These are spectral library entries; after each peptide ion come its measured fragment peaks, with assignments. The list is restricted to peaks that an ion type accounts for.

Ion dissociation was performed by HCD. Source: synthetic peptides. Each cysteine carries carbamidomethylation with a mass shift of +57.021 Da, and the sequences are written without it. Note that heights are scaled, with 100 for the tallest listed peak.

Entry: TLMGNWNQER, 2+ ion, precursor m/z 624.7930
[104.053] 13 "immonium M"
[175.119] 12 "y1"
[187.144] 100 "a2"
[215.139] 53 "b2"
[303.113] 7 "int MGN"
[304.162] 7 "y2"
[432.220] 6 "y3"
[500.219] 6 "b5-NH3"
[509.215] 13 "y8-NH3++"
[546.262] 24 "y4"
[732.343] 21 "y5"
[846.383] 13 "y6"
[886.383] 9 "y7-NH3"
[903.406] 79 "y7"
[1017.430] 6 "y8-NH3"
[1034.448] 93 "y8"
How sure: high, 99%